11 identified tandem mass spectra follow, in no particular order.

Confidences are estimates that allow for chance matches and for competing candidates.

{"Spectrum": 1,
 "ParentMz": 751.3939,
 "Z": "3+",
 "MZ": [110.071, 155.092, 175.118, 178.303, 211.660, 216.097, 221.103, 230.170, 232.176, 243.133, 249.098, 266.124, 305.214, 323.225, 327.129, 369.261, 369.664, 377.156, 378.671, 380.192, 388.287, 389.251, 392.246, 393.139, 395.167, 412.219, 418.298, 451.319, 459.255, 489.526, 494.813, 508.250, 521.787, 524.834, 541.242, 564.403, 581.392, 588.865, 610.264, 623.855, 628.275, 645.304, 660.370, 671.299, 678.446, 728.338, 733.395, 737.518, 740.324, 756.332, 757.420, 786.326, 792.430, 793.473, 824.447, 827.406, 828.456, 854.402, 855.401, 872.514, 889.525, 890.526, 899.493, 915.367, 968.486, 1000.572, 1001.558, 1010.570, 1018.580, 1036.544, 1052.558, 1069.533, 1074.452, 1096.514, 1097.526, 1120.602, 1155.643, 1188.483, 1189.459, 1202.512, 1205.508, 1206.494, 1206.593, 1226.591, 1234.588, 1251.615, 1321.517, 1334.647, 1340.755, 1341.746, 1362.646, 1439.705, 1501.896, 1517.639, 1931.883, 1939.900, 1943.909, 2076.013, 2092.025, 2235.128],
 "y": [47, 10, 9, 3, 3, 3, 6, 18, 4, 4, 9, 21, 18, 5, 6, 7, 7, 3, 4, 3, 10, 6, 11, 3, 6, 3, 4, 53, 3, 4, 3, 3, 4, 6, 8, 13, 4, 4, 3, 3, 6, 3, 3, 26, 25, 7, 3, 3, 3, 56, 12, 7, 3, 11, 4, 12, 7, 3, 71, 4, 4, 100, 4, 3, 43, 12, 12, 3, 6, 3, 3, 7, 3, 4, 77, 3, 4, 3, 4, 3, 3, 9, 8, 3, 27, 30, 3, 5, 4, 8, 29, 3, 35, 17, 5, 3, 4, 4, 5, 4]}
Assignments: 451.319 y1 | 564.403 y2 | 678.446 y3 | 793.473 y4 | 890.526 y5 | 1018.580 y6 | 1155.643 y7 | 392.246 b1 | 541.242 b2 | 628.275 b3 | 756.332 b4 | 855.401 b5 | 968.486 b6 | 1097.526 b7 | 1234.588 b8 | 1362.646 b9 | 872.514 y5-18 | 1000.572 y6-18 | 1001.558 y6-17 | 610.264 b3-18 | 728.338 a4 | 827.406 a5 | 1069.533 a7 | 1206.593 a8 | 1334.647 a9 | 216.097 int. SQ | 243.133 int. LE | 266.124 int. HQ | 327.129 int. PDN | 377.156 int. EHQ-18 | 380.192 int. LEH | 395.167 int. EHQ | 508.250 int. LEHQ | 110.071 immonium H | 305.214 tag ion
Interpretation: [+304.2071]-SC[+45.9877]SQVLEHQPDNIK[+304.2071]
Estimated probability: 90%
Protein's organism: Mus musculus

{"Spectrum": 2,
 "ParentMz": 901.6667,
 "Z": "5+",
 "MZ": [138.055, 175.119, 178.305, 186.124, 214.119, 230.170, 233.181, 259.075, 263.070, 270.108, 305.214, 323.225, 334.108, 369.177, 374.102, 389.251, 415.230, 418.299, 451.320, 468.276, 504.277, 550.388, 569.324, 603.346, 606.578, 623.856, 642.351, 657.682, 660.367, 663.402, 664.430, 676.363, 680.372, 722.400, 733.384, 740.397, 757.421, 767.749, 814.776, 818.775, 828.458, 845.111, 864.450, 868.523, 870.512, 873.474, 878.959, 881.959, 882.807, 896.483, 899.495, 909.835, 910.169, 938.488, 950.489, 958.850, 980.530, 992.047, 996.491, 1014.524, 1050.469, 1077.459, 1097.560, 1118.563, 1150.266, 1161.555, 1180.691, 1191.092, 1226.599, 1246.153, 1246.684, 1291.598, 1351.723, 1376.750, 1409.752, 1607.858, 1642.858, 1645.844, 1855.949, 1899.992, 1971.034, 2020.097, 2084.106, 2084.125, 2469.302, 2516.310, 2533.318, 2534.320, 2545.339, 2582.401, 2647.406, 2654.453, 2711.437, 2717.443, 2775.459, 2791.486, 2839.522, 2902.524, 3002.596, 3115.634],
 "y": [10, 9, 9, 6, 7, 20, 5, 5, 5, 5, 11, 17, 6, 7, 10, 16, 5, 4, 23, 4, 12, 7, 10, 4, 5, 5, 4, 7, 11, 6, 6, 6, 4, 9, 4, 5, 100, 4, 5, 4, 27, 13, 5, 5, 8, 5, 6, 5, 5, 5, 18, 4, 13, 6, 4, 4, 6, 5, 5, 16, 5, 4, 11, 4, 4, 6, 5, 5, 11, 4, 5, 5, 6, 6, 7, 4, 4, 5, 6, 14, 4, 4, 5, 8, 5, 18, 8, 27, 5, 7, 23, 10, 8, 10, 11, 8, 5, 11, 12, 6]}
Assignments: 175.119 y1 | 389.251 y3 | 504.277 y4 | 603.346 y5 | 660.367 y6 | 757.421 y7 | 828.458 y8 | 899.495 y9 | 1014.524 y10 | 1161.555 y11 | 623.856 b5^2 | 2084.125 b9 | 2533.318 b13 | 845.111 b13^3 | 882.807 b14^3 | 2717.443 b15 | 2902.524 b17 | 3115.634 b19 | 1607.858 b20^2 | 186.124 y3-18^2 | 642.351 y6-18 | 740.397 y7-17 | 1097.560 y11-64 | 1226.599 y12-64 | 2516.310 b13-17 | 2582.401 b14-64 | 334.108 int. M(+15.99)DA | 369.177 int. PGVD | 305.214 tag ion
Interpretation: (+304.21)-K(+304.21)NHEEEM(+15.99)K(+304.21)EFSSQLAGQVNVEM(+15.99)DAAPGVDLTR
Estimated probability: 99%
Bonds covered: 18 of 31
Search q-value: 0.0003
Protein's organism: Mus musculus

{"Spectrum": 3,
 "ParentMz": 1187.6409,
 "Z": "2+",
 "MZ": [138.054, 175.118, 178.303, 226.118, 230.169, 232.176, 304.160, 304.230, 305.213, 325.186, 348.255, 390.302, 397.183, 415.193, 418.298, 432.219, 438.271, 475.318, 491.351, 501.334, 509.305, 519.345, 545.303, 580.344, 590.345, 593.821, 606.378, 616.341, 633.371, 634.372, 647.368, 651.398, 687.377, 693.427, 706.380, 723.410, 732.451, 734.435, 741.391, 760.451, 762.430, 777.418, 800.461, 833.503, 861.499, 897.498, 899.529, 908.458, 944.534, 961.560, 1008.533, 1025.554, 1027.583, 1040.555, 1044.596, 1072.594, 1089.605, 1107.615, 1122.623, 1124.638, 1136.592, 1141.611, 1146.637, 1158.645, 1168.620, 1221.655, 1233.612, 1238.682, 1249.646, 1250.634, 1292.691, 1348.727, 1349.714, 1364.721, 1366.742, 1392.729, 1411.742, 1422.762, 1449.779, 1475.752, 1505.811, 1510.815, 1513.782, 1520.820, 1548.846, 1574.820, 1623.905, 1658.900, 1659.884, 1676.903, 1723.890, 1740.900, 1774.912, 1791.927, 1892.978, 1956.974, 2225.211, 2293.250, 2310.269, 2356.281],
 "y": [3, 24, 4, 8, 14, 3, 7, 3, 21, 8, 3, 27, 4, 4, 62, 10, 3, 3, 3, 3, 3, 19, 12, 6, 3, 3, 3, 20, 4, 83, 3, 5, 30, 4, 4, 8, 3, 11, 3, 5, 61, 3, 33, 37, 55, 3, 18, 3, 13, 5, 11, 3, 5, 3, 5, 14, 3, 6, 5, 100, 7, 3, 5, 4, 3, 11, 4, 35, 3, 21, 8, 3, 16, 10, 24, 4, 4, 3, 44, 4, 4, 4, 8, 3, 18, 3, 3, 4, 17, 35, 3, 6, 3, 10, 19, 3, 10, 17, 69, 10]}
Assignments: 175.118 y1 | 304.160 y2 | 432.219 y3 | 545.303 y4 | 616.341 y5 | 687.377 y6 | 800.461 y7 | 899.529 y8 | 1027.583 y9 | 1124.638 y10 | 1238.682 y11 | 1366.742 y12 | 1513.782 y13 | 1740.900 y15 | 1956.974 y17 | 418.298 b1 | 519.345 b2 | 634.372 b3 | 762.430 b4 | 861.499 b5 | 1008.533 b6 | 1136.592 b7 | 1250.634 b8 | 1475.752 b10 | 1574.820 b11 | 415.193 y3-17 | 1107.615 y10-17 | 1221.655 y11-17 | 1348.727 y12-18 | 1349.714 y12-17 | 1449.779 y13-64 | 1548.846 y14-64 | 1676.903 y15-64 | 1723.890 y15-17 | 1791.927 y16-64 | 1892.978 y17-64 | 501.334 b2-18 | 944.534 b6-64 | 1072.594 b7-64 | 1233.612 b8-17 | 1411.742 b10-64 | 1510.815 b11-64 | 1623.905 b12-64 | 390.302 a1 | 491.351 a2 | 606.378 a3 | 734.435 a4 | 833.503 a5 | 226.118 int. PQ | 325.186 int. PQV | 438.271 int. PQVL | 509.305 int. PQVLA | 580.344 int. PQVLAA | 305.213 tag ion
Interpretation: (+304.21)-LTDQVM(+15.99)QNPQVLAALQER
Estimated probability: 99%
Bonds covered: 17 of 17
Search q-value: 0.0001
Protein's organism: Mus musculus

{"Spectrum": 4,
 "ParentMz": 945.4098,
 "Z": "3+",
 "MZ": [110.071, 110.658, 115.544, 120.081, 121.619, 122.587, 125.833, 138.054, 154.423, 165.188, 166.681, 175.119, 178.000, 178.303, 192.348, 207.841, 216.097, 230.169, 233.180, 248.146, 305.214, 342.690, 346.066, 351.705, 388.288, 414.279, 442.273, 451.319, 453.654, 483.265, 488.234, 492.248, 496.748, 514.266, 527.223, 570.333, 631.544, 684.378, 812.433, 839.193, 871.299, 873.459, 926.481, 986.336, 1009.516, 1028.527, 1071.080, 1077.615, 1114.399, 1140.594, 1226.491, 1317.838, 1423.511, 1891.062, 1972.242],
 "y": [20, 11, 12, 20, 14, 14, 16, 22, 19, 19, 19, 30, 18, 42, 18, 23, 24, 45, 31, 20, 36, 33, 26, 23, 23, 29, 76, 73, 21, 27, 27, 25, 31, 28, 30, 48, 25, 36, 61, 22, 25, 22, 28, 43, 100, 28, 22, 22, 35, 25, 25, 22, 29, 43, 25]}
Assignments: 175.119 y1 | 442.273 b1 | 570.333 b2 | 684.378 b3 | 342.690 b3^2 | 812.433 b4 | 926.481 b5 | 514.266 b6^2 | 1140.594 b7 | 871.299 y7-64 | 1009.516 b6-18 | 414.279 a1 | 110.071 immonium H | 305.214 tag ion
Interpretation: [+304.2071]-HQNQNTIQEM[+15.9949]LQNC[+45.9877]SDC[+45.9877]LM[+15.9949]R
Estimated probability: 90%
Protein's organism: Mus musculus

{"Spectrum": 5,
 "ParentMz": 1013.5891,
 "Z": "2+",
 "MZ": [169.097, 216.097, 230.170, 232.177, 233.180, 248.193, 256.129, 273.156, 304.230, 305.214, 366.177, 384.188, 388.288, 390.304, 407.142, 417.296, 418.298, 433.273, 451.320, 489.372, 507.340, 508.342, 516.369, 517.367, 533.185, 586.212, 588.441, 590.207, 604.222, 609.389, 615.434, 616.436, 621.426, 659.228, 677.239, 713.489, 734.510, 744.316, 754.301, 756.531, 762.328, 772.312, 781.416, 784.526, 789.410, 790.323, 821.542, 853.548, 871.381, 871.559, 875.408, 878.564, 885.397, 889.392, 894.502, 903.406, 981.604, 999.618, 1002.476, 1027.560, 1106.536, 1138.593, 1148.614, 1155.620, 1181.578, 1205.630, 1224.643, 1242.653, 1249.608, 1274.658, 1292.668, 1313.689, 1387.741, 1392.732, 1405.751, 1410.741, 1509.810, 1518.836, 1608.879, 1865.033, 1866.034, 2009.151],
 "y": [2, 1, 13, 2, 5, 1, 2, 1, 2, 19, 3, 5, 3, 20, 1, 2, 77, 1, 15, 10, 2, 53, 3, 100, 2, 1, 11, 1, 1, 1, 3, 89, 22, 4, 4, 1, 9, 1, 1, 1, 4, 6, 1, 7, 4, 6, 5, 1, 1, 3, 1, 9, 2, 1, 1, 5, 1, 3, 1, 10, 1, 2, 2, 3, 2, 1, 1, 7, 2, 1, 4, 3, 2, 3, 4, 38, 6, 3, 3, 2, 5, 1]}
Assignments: 451.320 y1 | 508.342 y2 | 621.426 y3 | 734.510 y4 | 821.542 y5 | 878.564 y6 | 1027.560 y7 | 1155.620 y8 | 1242.653 y9 | 1313.689 y10 | 1410.741 y11 | 1509.810 y12 | 1608.879 y13 | 418.298 b1 | 517.367 b2 | 616.436 b3 | 713.489 b4 | 784.526 b5 | 871.559 b6 | 999.618 b7 | 1148.614 b8 | 1205.630 b9 | 1292.668 b10 | 1405.751 b11 | 1518.836 b12 | 1138.593 y8-17 | 1224.643 y9-18 | 1392.732 y11-18 | 853.548 b6-18 | 981.604 b7-18 | 1274.658 b10-18 | 1387.741 b11-18 | 390.304 a1 | 489.372 a2 | 588.441 a3 | 756.531 a5 | 169.097 int. PA | 216.097 int. SQ | 256.129 int. PAS | 384.188 int. PASQ | 407.142 int. C[+45.9877]GSL | 533.185 int. PASQC[+45.9877] | 590.207 int. PASQC[+45.9877]G | 305.214 tag ion
Interpretation: [+304.2071]-LVVPASQC[+45.9877]GSLIGK[+304.2071]
Estimated probability: 90%

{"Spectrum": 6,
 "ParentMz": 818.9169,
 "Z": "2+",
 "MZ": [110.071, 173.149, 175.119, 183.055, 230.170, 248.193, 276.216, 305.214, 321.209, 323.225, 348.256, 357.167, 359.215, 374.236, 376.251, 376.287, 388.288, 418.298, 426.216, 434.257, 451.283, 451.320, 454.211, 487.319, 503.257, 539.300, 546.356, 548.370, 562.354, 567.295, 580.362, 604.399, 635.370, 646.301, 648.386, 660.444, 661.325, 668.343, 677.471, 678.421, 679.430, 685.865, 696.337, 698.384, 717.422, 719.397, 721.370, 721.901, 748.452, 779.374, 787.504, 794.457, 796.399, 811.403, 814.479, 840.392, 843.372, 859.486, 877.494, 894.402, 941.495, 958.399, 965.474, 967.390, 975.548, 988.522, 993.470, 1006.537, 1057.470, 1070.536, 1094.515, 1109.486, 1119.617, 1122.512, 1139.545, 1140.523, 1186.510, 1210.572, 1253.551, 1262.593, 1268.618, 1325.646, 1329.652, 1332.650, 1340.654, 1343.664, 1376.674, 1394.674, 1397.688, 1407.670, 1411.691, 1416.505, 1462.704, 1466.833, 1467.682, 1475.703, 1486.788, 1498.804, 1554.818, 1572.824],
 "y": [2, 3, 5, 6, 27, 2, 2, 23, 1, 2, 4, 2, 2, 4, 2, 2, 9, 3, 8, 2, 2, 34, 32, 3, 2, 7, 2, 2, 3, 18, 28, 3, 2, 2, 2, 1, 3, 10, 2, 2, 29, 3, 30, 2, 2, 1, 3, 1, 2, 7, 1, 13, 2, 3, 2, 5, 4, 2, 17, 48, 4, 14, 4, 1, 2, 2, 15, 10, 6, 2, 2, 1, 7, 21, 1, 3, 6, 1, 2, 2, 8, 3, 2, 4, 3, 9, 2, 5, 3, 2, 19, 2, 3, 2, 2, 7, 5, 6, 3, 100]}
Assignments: 451.320 y1 | 580.362 y2 | 679.430 y3 | 794.457 y4 | 941.495 y5 | 1070.536 y6 | 454.211 b1 | 567.295 b2 | 696.337 b3 | 843.372 b4 | 958.399 b5 | 1057.470 b6 | 1186.510 b7 | 562.354 y2-18 | 877.494 y5-64 | 1006.537 y6-64 | 1119.617 y7-64 | 779.374 b4-64 | 894.402 b5-64 | 993.470 b6-64 | 1122.512 b7-64 | 426.216 a1 | 539.300 a2 | 668.343 a3 | 305.214 tag ion
Interpretation: [+304.2071]-C[+45.9877]LEM[+15.9949]DVEK[+304.2071]
Estimated probability: 90%

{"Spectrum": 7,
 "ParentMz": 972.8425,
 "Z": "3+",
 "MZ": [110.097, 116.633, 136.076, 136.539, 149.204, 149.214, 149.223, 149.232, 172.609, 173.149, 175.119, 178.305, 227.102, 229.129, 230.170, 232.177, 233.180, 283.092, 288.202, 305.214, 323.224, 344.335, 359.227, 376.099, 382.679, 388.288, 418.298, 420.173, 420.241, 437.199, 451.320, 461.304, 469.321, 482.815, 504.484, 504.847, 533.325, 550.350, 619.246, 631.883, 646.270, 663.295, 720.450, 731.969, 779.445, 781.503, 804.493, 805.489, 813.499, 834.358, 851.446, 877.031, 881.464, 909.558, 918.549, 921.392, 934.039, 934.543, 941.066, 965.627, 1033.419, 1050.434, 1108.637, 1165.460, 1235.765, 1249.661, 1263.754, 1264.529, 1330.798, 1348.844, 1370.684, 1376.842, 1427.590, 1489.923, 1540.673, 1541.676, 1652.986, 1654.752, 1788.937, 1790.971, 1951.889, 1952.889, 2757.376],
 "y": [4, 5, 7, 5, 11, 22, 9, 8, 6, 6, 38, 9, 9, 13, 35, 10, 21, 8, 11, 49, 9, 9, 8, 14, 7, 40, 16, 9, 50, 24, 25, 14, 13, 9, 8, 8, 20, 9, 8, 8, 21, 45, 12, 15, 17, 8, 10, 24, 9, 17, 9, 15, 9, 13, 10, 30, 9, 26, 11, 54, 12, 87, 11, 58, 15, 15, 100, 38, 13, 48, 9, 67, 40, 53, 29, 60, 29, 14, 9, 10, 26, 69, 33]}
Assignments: 175.119 y1 | 288.202 y2 | 437.199 y3 | 663.295 y5 | 834.358 y7 | 921.392 y8 | 1050.434 y9 | 1165.460 y10 | 1264.529 y11 | 1427.590 y12 | 1540.673 y13 | 1951.889 y17 | 420.241 b1 | 533.325 b2 | 965.627 b3 | 1263.754 b6 | 1376.842 b7 | 1489.923 b8 | 1652.986 b9 | 934.039 b11^2 | 420.173 y3-17 | 646.270 y5-17 | 1235.765 a6 | 1348.844 a7 | 227.102 int. PE | 376.099 int. PEC[+45.9877] | 136.076 immonium Y | 305.214 tag ion
Interpretation: [+304.2071]-DLK[+304.2071]PSNILYVDESGNPEC[+45.9877]LR
Estimated probability: 90%
Protein's organism: Mus musculus

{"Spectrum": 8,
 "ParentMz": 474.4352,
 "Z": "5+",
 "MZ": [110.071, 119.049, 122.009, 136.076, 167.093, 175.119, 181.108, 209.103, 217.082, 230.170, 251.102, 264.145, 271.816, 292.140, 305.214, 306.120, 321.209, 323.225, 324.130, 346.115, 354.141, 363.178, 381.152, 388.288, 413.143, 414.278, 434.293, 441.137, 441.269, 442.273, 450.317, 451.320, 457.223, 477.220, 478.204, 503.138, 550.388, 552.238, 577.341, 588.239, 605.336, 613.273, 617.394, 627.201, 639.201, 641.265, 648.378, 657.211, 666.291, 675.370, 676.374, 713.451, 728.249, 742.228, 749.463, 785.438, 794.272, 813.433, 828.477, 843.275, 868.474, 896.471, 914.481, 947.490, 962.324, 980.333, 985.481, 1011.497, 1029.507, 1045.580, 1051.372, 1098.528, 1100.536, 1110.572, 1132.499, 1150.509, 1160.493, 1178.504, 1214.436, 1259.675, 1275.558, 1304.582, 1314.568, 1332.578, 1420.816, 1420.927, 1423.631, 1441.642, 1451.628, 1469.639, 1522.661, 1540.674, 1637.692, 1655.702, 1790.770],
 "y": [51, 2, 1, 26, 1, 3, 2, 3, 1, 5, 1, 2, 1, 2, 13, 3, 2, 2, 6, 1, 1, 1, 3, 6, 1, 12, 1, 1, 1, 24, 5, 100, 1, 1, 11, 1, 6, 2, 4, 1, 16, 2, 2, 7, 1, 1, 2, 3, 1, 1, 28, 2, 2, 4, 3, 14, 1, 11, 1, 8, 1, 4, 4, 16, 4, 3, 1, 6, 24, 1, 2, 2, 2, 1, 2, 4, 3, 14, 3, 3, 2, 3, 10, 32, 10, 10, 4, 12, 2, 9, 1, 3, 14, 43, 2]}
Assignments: 451.320 y1 | 550.388 y2 | 713.451 y3 | 828.477 y4 | 442.273 b1 | 605.336 b2 | 676.374 b3 | 813.433 b4 | 271.816 b4^3 | 914.481 b5 | 1029.507 b6 | 1178.504 b7 | 1275.558 b8 | 1332.578 b9 | 1469.639 b10 | 1540.674 b11 | 1655.702 b12 | 434.293 y1-17 | 896.471 b5-18 | 1011.497 b6-18 | 1160.493 b7-18 | 1314.568 b9-18 | 1451.628 b10-18 | 1522.661 b11-18 | 1637.692 b12-18 | 414.278 a1 | 577.341 a2 | 648.378 a3 | 785.438 a4 | 1150.509 a7 | 1304.582 a9 | 1441.642 a10 | 181.108 int. AH-28 | 209.103 int. AH | 217.082 int. TD | 292.140 int. PGH | 324.130 int. HAD | 354.141 int. HTD | 363.178 int. PGHA | 381.152 int. GHAD | 441.137 int. C[+45.9877]PGH | 478.204 int. PGHAD | 503.138 int. HTDC[+45.9877] | 641.265 int. PGHADY | 110.071 immonium H | 136.076 immonium Y | 305.214 tag ion
Interpretation: [+304.2071]-HYAHTDC[+45.9877]PGHADYVK[+304.2071]
Estimated probability: 90%
Protein's organism: Mus musculus

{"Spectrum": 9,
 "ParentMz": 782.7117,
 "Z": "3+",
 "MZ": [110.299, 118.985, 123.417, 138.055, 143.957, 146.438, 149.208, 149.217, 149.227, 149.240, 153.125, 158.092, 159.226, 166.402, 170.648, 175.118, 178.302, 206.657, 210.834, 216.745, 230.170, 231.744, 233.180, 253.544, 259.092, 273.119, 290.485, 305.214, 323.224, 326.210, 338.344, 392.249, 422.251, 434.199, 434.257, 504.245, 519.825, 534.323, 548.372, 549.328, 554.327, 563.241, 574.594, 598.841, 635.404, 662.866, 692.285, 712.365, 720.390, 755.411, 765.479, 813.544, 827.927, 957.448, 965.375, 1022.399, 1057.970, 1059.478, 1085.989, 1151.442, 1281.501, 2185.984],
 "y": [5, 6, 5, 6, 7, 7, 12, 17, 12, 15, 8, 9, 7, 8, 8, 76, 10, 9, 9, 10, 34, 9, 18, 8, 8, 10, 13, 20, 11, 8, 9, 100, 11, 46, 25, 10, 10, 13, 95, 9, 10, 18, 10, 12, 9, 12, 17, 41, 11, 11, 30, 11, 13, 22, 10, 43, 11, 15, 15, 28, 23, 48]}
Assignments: 175.118 y1 | 434.199 y4 | 563.241 y5 | 692.285 y6 | 965.375 y9 | 1022.399 y10 | 1151.442 y11 | 434.257 b1 | 662.866 b6^2 | 827.927 b10^2 | 158.092 y1-17 | 273.119 y2-17 | 305.214 tag ion
Interpretation: (+304.21)-EK(+304.21)AEEEGGSEEEGSDR
Estimated probability: 99%
Bonds covered: 8 of 15
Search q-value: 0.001
Protein's organism: Mus musculus

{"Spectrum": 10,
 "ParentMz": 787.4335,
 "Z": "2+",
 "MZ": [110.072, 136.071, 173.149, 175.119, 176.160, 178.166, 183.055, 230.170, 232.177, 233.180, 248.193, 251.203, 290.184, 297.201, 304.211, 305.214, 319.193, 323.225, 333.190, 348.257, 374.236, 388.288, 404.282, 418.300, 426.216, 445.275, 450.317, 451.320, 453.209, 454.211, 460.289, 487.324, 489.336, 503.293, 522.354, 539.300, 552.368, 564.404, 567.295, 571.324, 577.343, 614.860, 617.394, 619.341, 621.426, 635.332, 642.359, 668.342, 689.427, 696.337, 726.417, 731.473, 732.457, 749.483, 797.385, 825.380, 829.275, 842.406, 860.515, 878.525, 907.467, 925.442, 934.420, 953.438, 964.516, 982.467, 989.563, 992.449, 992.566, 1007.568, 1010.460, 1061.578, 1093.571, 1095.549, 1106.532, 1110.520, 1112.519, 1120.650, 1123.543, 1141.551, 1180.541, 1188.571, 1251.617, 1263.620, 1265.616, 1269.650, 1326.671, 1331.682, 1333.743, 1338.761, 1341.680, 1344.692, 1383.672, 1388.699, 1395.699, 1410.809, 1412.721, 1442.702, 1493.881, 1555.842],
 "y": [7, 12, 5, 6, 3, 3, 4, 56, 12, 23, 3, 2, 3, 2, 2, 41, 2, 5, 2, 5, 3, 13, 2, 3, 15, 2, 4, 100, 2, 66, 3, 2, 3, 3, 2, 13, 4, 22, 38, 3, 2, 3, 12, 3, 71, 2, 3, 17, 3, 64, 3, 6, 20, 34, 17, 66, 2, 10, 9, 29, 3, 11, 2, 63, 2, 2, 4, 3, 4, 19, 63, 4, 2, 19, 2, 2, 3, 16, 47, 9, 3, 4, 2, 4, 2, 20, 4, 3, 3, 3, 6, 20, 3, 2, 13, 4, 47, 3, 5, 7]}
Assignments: 451.320 y1 | 564.404 y2 | 621.426 y3 | 749.483 y4 | 878.525 y5 | 1007.568 y6 | 1120.650 y7 | 454.211 b1 | 567.295 b2 | 696.337 b3 | 825.380 b4 | 953.438 b5 | 1010.460 b6 | 1123.543 b7 | 731.473 y4-18 | 732.457 y4-17 | 860.515 y5-18 | 989.563 y6-18 | 992.449 b6-18 | 426.216 a1 | 539.300 a2 | 668.342 a3 | 797.385 a4 | 925.442 a5 | 982.467 a6 | 1095.549 a7 | 305.214 tag ion
Interpretation: [+304.2071]-C[+45.9877]LEEQGLK[+304.2071]
Estimated probability: 90%
Protein's organism: Mus musculus

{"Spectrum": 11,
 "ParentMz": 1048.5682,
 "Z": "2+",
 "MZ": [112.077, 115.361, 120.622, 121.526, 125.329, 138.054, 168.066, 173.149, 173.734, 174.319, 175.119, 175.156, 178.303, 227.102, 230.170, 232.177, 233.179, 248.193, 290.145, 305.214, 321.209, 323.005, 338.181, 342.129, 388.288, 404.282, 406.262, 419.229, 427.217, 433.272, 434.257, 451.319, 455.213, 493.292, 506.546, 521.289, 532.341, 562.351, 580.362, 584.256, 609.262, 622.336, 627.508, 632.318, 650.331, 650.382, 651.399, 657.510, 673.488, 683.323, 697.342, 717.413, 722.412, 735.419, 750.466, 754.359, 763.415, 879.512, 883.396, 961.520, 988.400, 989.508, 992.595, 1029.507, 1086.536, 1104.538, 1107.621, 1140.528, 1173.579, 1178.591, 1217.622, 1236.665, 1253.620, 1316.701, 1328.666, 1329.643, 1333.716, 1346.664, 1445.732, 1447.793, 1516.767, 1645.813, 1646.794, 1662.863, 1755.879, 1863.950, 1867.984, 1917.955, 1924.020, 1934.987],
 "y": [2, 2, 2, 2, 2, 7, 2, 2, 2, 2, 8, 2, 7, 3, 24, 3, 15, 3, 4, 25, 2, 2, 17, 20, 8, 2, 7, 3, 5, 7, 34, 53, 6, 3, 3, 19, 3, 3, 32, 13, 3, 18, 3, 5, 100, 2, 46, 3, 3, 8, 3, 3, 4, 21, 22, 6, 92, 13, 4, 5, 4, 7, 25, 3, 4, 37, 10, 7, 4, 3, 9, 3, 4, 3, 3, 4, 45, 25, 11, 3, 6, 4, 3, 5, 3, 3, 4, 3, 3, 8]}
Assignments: 451.319 y1 | 580.362 y2 | 651.399 y3 | 750.466 y4 | 879.512 y5 | 992.595 y6 | 1107.621 y7 | 1236.665 y8 | 1333.716 y9 | 1662.863 y12 | 434.257 b1 | 521.289 b2 | 650.331 b3 | 763.415 b4 | 989.508 b6 | 1104.538 b7 | 1217.622 b8 | 1346.664 b9 | 1445.732 b10 | 1516.767 b11 | 1645.813 b12 | 562.351 y2-18 | 1316.701 y9-17 | 632.318 b3-18 | 1086.536 b7-18 | 406.262 a1 | 493.292 a2 | 622.336 a3 | 735.419 a4 | 961.520 a6 | 227.102 int. PE | 342.129 int. PED | 427.217 int. SELP | 455.213 int. LPED | 584.256 int. PEDLE | 683.323 int. PEDLEV | 305.214 tag ion
Interpretation: (+304.21)-ESELPEDLEVAEK(+304.21)
Estimated probability: 99%
Bonds covered: 12 of 12
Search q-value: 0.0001
Protein's organism: Mus musculus

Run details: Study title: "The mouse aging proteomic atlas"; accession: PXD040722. The sample derives from Mus musculus. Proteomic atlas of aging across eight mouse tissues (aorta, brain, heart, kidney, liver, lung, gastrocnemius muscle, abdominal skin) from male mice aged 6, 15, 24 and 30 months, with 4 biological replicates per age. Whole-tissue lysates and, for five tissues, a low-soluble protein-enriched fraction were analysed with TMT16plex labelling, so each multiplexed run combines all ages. Proteolysis was carried out with trypsin. The data come from Orbitrap Fusion Lumos.